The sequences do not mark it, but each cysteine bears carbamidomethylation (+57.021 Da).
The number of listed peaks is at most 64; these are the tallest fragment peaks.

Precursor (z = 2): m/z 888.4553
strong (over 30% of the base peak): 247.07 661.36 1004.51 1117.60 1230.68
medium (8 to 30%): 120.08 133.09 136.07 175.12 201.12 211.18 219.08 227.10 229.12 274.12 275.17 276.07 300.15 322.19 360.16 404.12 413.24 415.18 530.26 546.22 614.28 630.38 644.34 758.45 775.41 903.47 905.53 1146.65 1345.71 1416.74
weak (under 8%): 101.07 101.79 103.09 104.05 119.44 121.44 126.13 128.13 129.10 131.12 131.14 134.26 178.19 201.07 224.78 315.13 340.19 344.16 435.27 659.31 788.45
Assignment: MDLADLLTQNPELFR (0.99)
Chemical formula: C78H126N20O25S
Matched intensity: 72%
Bonds covered: 12 of 14
Precursor neutral mass: 1774.896 Da
Residues the ladder does not order: M1-D2, P11-E12
Labelled peaks:
- imm Q, 101.07
- imm M, 104.05
- imm F, 120.08
- y1, 175.12
- internal DL-CO, 201.12
- a2, 219.08
- internal PE, 227.10
- internal DL, 229.12
- b2, 247.07
- internal DLA, 300.15
- y2, 322.19
- internal PEL, 340.19
- internal TQN, 344.16
- b3, 360.16
- internal LADL, 413.24
- internal DLAD, 415.18
- y3, 435.27
- b5, 546.22
- y5-NH3, 644.34
- b6, 659.31
- y5, 661.36
- y6, 775.41
- y7, 903.47
- y8, 1004.51
- y9, 1117.60
- y10, 1230.68
- y11, 1345.71
- y12, 1416.74

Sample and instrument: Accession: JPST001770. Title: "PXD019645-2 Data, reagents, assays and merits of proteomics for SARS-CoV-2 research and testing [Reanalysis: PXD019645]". The protein sample was treated with trypsin for digestion. The mass spectrometer was Orbitrap Fusion Lumos.